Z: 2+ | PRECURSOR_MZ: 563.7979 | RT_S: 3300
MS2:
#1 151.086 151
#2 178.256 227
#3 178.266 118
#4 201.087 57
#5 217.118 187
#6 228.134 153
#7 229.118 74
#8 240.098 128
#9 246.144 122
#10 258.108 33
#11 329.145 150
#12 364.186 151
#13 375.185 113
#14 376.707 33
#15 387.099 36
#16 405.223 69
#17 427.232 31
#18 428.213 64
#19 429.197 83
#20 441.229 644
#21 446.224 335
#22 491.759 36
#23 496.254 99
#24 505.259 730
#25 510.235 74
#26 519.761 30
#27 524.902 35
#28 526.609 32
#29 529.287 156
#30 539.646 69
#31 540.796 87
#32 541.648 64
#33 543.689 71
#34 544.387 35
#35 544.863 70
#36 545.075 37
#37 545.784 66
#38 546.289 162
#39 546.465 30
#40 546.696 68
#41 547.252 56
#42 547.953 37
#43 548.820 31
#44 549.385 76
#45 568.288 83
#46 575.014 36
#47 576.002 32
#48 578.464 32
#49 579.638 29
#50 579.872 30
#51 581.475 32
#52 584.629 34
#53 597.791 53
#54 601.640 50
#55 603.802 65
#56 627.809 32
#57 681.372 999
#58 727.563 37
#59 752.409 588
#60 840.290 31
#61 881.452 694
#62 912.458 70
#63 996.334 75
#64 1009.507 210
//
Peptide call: RTFYIAEQV (0.99)
PTMs: none; Molecular formula: C52H79N13O15; Calculated mass: 1125.5819 Da; Error: -0.5 ppm; Share of listed intensity explained: 66%; Organism: Homo sapiens; Order not fixed by the main ion series: R1-F3
Ion assignments:
  201.087 int AE
  228.134 y2-18
  229.118 y2-17
  240.098 int EQ-18
  246.144 y2
  258.108 int EQ
  329.145 int AEQ
  375.185 y3
  376.707 b6^2+
  405.223 b3
  428.213 y4-18
  429.197 y4-17
  441.229 b7^2+
  446.224 y4
  496.254 b8-18^2+
  505.259 b8^2+
  568.288 b4
  681.372 b5
  752.409 b6
  881.452 b7
  1009.507 b8

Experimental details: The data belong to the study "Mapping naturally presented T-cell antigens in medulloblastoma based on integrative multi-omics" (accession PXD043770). Source species: Homo sapiens. No protease step here; the peptides were measured undigested. Which instrument and fragmentation? Orbitrap Fusion Lumos and CID.